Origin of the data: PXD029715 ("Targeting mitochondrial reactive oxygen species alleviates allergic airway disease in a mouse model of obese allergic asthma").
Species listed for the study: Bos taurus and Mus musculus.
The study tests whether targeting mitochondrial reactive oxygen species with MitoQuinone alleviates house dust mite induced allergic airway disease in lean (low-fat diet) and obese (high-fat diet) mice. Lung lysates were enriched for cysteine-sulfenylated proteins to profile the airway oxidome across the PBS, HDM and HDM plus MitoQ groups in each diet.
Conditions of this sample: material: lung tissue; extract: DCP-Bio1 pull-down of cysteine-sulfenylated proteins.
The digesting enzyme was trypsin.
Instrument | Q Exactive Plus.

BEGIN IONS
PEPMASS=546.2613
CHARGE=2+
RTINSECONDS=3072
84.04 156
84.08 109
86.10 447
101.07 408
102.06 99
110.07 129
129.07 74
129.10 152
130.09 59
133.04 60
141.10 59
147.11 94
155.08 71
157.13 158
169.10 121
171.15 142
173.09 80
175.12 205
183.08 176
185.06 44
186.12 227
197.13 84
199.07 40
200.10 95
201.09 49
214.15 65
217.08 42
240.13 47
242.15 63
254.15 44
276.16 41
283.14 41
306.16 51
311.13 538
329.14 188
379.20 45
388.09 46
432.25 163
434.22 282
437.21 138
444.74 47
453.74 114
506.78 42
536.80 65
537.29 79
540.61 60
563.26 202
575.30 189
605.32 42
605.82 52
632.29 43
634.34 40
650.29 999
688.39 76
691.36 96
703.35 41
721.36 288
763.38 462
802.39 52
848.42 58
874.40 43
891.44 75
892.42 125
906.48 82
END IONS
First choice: EAQISEGAMR, confident
PTMs: none | Theoretical neutral mass: 1090.5077 Da | Share of listed intensity explained: 59% | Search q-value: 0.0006 | Organism: Mus musculus
Interpreted peaks: 650.29 y6; 311.13 b3-H2O; 763.38 y7; 86.10 imm. L/I; 101.07 imm. Q; 434.22 y4; 175.12 y1; 563.26 y5; 329.14 b3; 183.08 b2-H2O; 84.04 imm. E-H2O; 437.21 y8-H2O²⁺; 102.06 a1; 200.10 internal AQ; 173.09 a2; 891.44 y8; 129.07 internal GA; 214.15 internal QI-CO; 242.15 internal QI; 306.16 y2; 201.09 b2; 874.40 y8-NH3; 217.08 internal SE; 199.07 internal SE-H2O